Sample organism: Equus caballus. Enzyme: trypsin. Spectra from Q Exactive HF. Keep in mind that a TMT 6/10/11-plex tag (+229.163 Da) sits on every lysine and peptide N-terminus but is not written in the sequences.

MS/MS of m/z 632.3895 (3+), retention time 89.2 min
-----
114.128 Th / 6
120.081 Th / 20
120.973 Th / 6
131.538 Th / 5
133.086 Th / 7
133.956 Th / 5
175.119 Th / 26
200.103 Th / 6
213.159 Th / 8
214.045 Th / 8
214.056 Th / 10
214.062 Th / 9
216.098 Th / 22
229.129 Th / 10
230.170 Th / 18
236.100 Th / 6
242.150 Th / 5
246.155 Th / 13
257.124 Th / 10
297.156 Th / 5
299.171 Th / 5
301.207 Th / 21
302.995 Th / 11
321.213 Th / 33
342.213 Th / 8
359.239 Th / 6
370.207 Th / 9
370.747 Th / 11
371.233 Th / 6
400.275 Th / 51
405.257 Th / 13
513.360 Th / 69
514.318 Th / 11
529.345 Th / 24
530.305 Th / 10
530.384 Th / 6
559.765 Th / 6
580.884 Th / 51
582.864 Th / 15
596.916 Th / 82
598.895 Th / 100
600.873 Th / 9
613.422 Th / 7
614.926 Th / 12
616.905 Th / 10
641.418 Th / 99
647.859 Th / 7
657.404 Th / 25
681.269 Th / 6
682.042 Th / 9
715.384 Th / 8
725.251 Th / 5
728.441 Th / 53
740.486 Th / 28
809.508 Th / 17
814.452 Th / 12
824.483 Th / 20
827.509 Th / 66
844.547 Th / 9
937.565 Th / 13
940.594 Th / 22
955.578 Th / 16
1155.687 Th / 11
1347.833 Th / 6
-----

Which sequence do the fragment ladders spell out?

At charge 3+, a precursor m/z of 632.3895 gives a neutral mass of 1894.147 Da.

y-ion series, C-terminus onward, starting at 19.018 (water plus a proton):
y1 175.119: +156.101 = R
y2 246.155: +71.036 = A
y3 359.239: +113.084 = L/I
y5 529.345: +170.106 = a mass that would fit A + V, or G + L/I
y6 657.404: +128.059 = Q
y7 728.441: +71.037 = A
y9 940.594: +212.153 = a mass that would fit L/I + V
y11 1155.687: +215.093 = a mass that would fit N + T, or Q + S
From the last y ion to the intact peptide (MH+): 739.47 = a gap, not read here

b series, read from the N-terminus, starting from a proton (1.007):
b1 301.207: +300.200 = A with the terminal +229.16
b2 400.275: +99.068 = V
b3 513.360: +113.085 = L/I
b4 641.418: +128.058 = Q
b5 740.486: +99.068 = V
b7 955.578: +215.092 = a mass that would fit N + T, or Q + S

Sequence with mass gaps: AVLQV(215.092 Da)(212.153 Da)AQ(170.106 Da)LAR. L = Leu or Ile.

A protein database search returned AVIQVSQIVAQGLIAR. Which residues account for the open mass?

- SQ: calculated 215.091, observed 215.092
- IV: calculated 212.152, observed 212.153
- GL: calculated 170.106, observed 170.106
The whole peptide comes to 1894.157 Da, against 1894.147 measured.

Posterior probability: 99%
Annotation:
| m/z | ion |
|---|---|
| 175.119 | y1 |
| 200.103 | internal-AQ |
| 213.159 | internal-VI |
| 216.098 | internal-SQ |
| 229.129 | y2-NH3 |
| 230.170 | cleaved tag |
| 242.150 | internal-IQ |
| 246.155 | y2 |
| 257.124 | internal-AQG |
| 299.171 | internal-VAQ |
| 301.207 | b1 |
| 342.213 | y3-NH3 |
| 359.239 | y3 |
| 370.207 | internal-AQGL |
| 400.275 | b2 |
| 513.360 | b3 |
| 529.345 | y5 |
| 613.422 | a4 |
| 641.418 | b4 |
| 657.404 | y6 |
| 728.441 | y7 |
| 740.486 | b5 |
| 809.508 | b6-H2O |
| 937.565 | b7-H2O |
| 940.594 | y9 |
| 955.578 | b7 |
| 1155.687 | y11 |
Another precursor seems to contribute: NLGPVNFLVNAAGINR (3+, m/z 633.36): b3 514.318, y5 530.305, y7 715.384, y8 814.452, b6 824.483